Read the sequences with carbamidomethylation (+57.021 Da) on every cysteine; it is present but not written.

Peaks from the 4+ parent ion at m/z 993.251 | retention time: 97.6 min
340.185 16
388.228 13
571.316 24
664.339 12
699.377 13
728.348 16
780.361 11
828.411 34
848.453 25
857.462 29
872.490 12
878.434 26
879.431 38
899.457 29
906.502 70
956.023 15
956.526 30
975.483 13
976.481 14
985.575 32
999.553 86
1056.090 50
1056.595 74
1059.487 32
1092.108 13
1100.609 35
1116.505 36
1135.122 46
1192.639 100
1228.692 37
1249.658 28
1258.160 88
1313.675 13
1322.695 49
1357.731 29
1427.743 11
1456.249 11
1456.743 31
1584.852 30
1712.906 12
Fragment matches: {"y22^2": 1192.639, "y23^2": 1258.160, "y18^2": 999.553, "y19^2 13C": 1056.595, "y16^2": 906.502, "y19^2": 1056.090, "y24^2": 1322.695, "y21^2": 1135.122, "y11": 1228.692, "b11": 1116.505, "y10": 1100.609, "b8": 828.411, "y9": 985.575, "b10": 1059.487, "y27^2 13C": 1456.743, "y17^2 13C": 956.526, "y14": 1584.852, "y12": 1357.731, "b9": 899.457, "y23-NH3^2": 1249.658, "y15-NH3^2": 848.453, "b6": 571.316, "b14^2": 728.348, "internal PLE": 340.185, "y17^2": 956.023, "y4": 388.228, "b7": 699.377, "y24-H2O^2": 1313.675, "y15": 1712.906, "y8": 872.490, "y27^2": 1456.249, "y26^2": 1427.743}
Suggested sequence: TAAQKAQEACGPLEMDSALSVVQNLEKDLQEVKAAAR
Posterior probability: 99%
PTMs: only the fixed ones | Molecular formula: C166H281N49O59S2 | Matched intensity: 88% | Protein: Talin-1 (TLN1, Q9Y490) | Residues: 1036-1072 | Organism: Homo sapiens

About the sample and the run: Sample source (organism): Homo sapiens. Experimental condition: clinical group: rheumatoid arthritis; material: CD14+ monocytes; method: LC-MS/MS Q Exactive. Protein cleavage by trypsin. Fragmentation was carried out by HCD.